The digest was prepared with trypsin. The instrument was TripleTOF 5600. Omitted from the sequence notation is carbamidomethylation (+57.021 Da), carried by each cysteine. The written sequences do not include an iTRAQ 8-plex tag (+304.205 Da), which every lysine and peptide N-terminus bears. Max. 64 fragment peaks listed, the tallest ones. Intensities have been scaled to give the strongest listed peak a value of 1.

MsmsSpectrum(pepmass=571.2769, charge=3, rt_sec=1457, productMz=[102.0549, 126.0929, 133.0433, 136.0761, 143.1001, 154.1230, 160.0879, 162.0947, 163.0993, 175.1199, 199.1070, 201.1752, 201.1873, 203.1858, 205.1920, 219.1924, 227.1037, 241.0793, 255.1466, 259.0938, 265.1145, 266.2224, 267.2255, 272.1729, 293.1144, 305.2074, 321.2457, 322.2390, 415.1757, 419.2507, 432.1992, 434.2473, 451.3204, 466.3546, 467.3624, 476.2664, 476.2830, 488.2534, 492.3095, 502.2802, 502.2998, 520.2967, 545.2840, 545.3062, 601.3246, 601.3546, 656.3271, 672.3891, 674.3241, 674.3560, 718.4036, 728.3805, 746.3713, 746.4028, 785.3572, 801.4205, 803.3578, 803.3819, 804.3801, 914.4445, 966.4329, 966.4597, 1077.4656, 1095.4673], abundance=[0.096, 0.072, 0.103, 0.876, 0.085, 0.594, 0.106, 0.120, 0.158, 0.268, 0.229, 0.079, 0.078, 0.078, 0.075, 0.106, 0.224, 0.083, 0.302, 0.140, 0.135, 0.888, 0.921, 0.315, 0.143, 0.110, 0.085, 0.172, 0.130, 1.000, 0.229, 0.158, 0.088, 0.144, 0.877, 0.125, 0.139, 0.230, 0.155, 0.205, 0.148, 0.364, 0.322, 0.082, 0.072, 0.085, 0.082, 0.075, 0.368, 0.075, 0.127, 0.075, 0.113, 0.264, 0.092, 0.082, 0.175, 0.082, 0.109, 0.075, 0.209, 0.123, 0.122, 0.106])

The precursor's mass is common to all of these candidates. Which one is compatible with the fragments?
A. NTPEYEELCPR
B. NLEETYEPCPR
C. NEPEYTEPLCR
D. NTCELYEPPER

Result: A, NTPEYEELCPR.

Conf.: confident
Fragment assignments: 102.0549 immonium E, 133.0433 immonium C(cam), 136.0761 immonium Y, 175.1199 y(1), 199.1070 TP internal, 227.1037 PE internal, 241.0793 EE-H2O internal, 255.1466 y(2)-NH3, 259.0938 EE internal, 272.1729 y(2), 293.1144 EY internal, 415.1757 y(3)-NH3, 419.2507 b(1), 432.1992 y(3), 492.3095 a(2), 502.2998 b(2)-H2O, 520.2967 b(2), 545.2840 y(4), 656.3271 y(5)-H2O, 674.3241 y(5), 718.4036 a(4), 728.3805 b(4)-H2O, 746.4028 b(4), 785.3572 y(6)-H2O, 803.3819 y(6), 966.4329 y(7), 1077.4656 y(8)-H2O, 1095.4673 y(8)